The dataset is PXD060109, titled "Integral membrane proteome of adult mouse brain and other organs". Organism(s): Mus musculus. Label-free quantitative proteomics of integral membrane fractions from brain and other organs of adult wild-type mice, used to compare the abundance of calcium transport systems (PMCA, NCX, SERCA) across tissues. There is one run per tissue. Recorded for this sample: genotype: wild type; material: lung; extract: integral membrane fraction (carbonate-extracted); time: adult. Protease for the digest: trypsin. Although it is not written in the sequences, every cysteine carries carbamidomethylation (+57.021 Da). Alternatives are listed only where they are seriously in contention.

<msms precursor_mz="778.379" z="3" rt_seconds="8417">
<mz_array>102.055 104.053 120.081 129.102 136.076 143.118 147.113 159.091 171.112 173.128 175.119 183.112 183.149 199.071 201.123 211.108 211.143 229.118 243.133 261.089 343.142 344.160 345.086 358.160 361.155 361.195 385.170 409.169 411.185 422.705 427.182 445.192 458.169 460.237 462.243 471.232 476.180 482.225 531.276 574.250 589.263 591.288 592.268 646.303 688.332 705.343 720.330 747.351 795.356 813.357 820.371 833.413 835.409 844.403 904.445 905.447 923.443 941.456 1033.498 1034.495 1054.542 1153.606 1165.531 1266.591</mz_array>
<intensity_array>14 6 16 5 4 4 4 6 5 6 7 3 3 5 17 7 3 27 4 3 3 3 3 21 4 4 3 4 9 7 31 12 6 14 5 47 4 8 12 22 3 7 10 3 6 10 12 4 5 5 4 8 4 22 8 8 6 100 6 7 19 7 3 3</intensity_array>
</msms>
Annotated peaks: imm. E (102.055), imm. F (120.081), y1-H2O (129.102), y1 (147.113), internal LP-CO (183.149), a2 (201.123), b2-H2O (211.108), internal LP (211.143), b2 (229.118), internal LE (243.133), internal CSL-H2O (343.142), b3 (358.160), internal CSL (361.155), internal PTDA (385.170), internal PPTD (411.185), y8++ (422.705), b4-H2O (427.182), b4 (445.192), y4 (460.237), y9++ (471.232), internal LDCS (476.180), internal PPTDA (482.225), y5 (531.276), b5-H2O (574.250), y6 (646.303), b6 (705.343), y7 (747.351), b7 (820.371), y8 (844.403), y9-H2O (923.443), y9 (941.456), y10 (1054.542), y11 (1153.606)
Top candidate: (fo)-SLESFLDCSLVLPPTDAPSEK
Confidence in the match: strong, 90%
Close rivals: n/a
Modifications: formylation on the N-terminus
Calculated monoisotopic mass: 2332.1144 Da
Share of listed intensity explained: 73%
Taxon: Mus musculus
Precursor neutral mass: 2332.115 Da
Residues the ladder does not order: S1-L2, F5-L6, C8-L10, P18-E20